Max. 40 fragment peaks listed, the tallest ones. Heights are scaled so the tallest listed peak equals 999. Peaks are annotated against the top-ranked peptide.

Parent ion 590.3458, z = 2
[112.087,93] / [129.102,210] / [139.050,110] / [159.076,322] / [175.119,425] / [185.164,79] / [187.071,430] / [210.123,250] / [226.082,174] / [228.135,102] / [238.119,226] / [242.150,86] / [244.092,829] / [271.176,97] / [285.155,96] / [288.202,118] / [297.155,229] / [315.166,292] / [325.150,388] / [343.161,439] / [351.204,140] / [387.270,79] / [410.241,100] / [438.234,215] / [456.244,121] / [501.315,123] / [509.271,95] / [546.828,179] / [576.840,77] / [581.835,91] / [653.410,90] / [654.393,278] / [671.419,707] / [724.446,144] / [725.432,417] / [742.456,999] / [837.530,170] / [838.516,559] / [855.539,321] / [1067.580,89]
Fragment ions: none
Proposed peptide: none found

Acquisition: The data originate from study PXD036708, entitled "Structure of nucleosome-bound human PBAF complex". The origin of the sample is Homo sapiens. Recorded for this sample: strain: Expi293F; material: purified recombinant PBAF complex bound to acetylated nucleosome; treatment: DSS cross-linking with ADP-BeF3. Proteins were cut into peptides with trypsin. The instrument was Q Exactive, and the fragmentation method was HCD.